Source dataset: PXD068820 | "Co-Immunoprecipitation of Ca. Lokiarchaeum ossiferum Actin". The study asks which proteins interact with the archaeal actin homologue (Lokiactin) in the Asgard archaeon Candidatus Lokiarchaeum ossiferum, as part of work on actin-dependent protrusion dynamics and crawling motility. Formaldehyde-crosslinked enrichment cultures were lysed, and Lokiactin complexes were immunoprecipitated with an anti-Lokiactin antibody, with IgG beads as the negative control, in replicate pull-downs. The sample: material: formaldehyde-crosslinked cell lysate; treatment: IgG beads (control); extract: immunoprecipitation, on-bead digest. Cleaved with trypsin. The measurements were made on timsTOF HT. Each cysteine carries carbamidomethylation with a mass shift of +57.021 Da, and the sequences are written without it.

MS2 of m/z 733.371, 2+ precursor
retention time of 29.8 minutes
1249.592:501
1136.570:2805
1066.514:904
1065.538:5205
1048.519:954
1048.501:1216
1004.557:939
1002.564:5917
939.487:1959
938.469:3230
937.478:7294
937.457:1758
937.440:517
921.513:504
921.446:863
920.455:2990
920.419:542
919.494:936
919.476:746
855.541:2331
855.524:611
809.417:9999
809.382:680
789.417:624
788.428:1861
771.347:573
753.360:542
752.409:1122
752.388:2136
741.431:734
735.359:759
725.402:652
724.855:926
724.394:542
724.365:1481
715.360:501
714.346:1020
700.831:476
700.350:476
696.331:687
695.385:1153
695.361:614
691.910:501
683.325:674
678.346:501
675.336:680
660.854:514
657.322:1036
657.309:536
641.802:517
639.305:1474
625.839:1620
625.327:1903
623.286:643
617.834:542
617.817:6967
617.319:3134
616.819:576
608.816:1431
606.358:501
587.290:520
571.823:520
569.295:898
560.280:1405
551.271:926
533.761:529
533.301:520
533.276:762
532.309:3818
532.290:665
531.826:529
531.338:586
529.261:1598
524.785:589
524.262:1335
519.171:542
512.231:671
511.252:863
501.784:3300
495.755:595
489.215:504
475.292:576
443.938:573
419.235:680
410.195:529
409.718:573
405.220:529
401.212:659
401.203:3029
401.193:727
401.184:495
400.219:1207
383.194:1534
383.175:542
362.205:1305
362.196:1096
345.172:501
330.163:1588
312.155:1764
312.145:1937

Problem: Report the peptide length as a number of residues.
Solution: The peptide has 14 residues.

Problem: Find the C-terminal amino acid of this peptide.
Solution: Lysine, i.e. K.

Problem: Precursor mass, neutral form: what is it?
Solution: 1464.727 Da, i.e. (m/z − 1.00728) × 2.

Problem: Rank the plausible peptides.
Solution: ESLAQQGGYGLTNK
Match confidence: almost certain
Alternative assignments: none close

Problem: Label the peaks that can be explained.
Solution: 312.155 = b3-H2O, 330.163 = b3, 345.172 = y3-NH3, 362.205 = y3, 383.194 = b4-H2O, 400.219 = internal SLAQ, 401.203 = b4, 475.292 = y4, 511.252 = b5-H2O, 512.231 = b5-NH3, 524.262 = y10-H2O++, 529.261 = b5, 532.309 = y5, 533.276 = y10++, 560.280 = y11-NH3++, 616.819 = y12-NH3++, 625.327 = y12++, 639.305 = b6-H2O, 657.322 = b6, 678.346 = y6-NH3, 695.361 = y6, 696.331 = b7-H2O, 714.346 = b7, 724.365 = precursor-H2O++, 724.855 = precursor-NH3++, 735.359 = y7-NH3, 752.388 = y7, 753.360 = b8-H2O, 809.417 = y8, 919.476 = y9-H2O, 920.455 = y9-NH3, 937.478 = y9, 1048.501 = y10-NH3, 1065.538 = y10, 1136.570 = y11

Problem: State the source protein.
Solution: Tungsten-containing aldehyde ferredoxin oxidoreductase (NEF87_000081, A0ABY6HJT9), residues 493 to 506.